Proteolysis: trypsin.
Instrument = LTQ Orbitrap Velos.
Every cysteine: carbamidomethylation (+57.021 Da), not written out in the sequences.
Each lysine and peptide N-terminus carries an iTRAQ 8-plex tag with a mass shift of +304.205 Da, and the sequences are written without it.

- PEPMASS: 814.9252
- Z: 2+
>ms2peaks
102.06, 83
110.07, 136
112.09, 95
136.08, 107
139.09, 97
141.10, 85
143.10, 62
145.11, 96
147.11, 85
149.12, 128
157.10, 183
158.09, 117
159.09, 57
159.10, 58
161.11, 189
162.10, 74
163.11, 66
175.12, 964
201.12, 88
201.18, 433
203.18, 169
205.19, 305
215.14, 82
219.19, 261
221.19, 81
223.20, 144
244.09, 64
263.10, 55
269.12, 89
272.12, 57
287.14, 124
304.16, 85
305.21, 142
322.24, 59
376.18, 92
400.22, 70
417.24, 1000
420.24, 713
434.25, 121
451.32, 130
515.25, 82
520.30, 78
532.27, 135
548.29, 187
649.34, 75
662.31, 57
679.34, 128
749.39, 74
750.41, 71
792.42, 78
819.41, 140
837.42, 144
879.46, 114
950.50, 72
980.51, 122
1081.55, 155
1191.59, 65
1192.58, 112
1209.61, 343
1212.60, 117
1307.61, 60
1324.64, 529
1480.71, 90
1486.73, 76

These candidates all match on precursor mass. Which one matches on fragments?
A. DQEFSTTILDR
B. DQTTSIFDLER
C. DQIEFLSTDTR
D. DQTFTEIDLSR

B, namely DQTTSIFDLER. Compare the matched b and y ions: 5 for A, 16 for B, 5 for C and 7 for D.

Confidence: 99%
Fragment matches:
102.06: E immonium
112.09: R-17 immonium
158.09: y1-17
175.12: y1
201.12: int SI
263.10: int FD
287.14: y2-17
304.16: y2
305.21: tag ion
376.18: int IFD
400.22: y3-17
417.24: y3
420.24: b1
515.25: y4-17
520.30: a2
532.27: y4
548.29: b2
649.34: b3
662.31: y5-17
679.34: y5
792.42: y6
819.41: b5-18
837.42: b5
879.46: y7
950.50: b6
980.51: y8
1081.55: y9
1191.59: y10-18
1192.58: y10-17
1209.61: y10
1212.60: b8